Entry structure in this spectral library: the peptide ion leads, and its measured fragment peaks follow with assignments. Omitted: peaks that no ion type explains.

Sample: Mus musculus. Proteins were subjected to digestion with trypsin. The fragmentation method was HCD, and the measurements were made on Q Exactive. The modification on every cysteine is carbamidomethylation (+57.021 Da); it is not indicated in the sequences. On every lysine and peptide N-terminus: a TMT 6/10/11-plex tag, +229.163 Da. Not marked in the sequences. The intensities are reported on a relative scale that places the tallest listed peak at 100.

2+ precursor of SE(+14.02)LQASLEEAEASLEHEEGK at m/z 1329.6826
x:110.07 | intensity:15 | id:immonium H; x:201.09 | intensity:2 | id:internal EA; x:230.17 | intensity:100 | id:whole tag; x:243.13 | intensity:2 | id:internal LE; x:249.10 | intensity:3 | id:internal EH-H2O;
x:267.11 | intensity:9 | id:internal EH; x:289.21 | intensity:22 | id:a(1); x:317.20 | intensity:58 | id:b(1); x:330.13 | intensity:3 | id:internal EEA; x:376.28 | intensity:22 | id:y(1);
x:432.27 | intensity:23 | id:a(2); x:433.30 | intensity:52 | id:y(2); x:442.25 | intensity:9 | id:b(2)-H2O; x:460.26 | intensity:83 | id:b(2); x:544.33 | intensity:3 | id:y(3)-H2O;
x:545.35 | intensity:22 | id:a(3); x:562.34 | intensity:33 | id:y(3); x:573.34 | intensity:55 | id:b(3); x:691.38 | intensity:28 | id:y(4); x:701.40 | intensity:70 | id:b(4);
x:744.44 | intensity:2 | id:a(5); x:772.44 | intensity:38 | id:b(5); x:828.44 | intensity:35 | id:y(5); x:831.48 | intensity:3 | id:a(6); x:841.46 | intensity:16 | id:b(6)-H2O;
x:859.47 | intensity:27 | id:b(6); x:939.47 | intensity:9 | id:y(6)-H2O; x:944.56 | intensity:3 | id:a(7); x:954.55 | intensity:11 | id:b(7)-H2O; x:957.48 | intensity:9 | id:y(6);
x:972.55 | intensity:11 | id:b(7); x:1070.57 | intensity:9 | id:y(7); x:1101.60 | intensity:9 | id:b(8); x:1157.60 | intensity:12 | id:y(8); x:1228.64 | intensity:13 | id:y(9);
x:1230.64 | intensity:9 | id:b(9); x:1301.67 | intensity:3 | id:b(10); x:1320.67 | intensity:4 | id:prec-H2O++; x:1357.68 | intensity:4 | id:y(10); x:1428.71 | intensity:4 | id:y(11);
x:1430.72 | intensity:7 | id:b(11); x:1501.76 | intensity:4 | id:b(12); x:1557.75 | intensity:3 | id:y(12)
Assignment confidence: 0.90

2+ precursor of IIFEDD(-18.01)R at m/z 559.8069
x:102.06 | intensity:4 | id:immonium E; x:120.08 | intensity:22 | id:immonium F; x:175.12 | intensity:3 | id:y(1); x:230.17 | intensity:100 | id:whole tag; x:233.17 | intensity:7 | id:internal IF-CO;
x:249.12 | intensity:5 | id:internal FE-CO; x:255.11 | intensity:14 | id:y(2)-NH3; x:261.16 | intensity:8 | id:internal IF; x:272.14 | intensity:78 | id:y(2); x:277.12 | intensity:6 | id:internal FE;
x:315.26 | intensity:27 | id:a(1); x:343.25 | intensity:48 | id:b(1); x:370.14 | intensity:16 | id:y(3)-NH3; x:387.16 | intensity:39 | id:y(3); x:390.20 | intensity:2 | id:internal IFE;
x:392.15 | intensity:3 | id:internal FED; x:428.34 | intensity:4 | id:a(2); x:456.34 | intensity:31 | id:b(2); x:499.18 | intensity:4 | id:y(4)-NH3; x:516.21 | intensity:4 | id:y(4);
x:575.41 | intensity:4 | id:a(3); x:603.41 | intensity:14 | id:b(3); x:646.25 | intensity:7 | id:y(5)-NH3; x:663.27 | intensity:13 | id:y(5); x:732.45 | intensity:7 | id:b(4);
x:776.36 | intensity:19 | id:y(6); x:847.48 | intensity:6 | id:b(5)
Assignment confidence: 0.90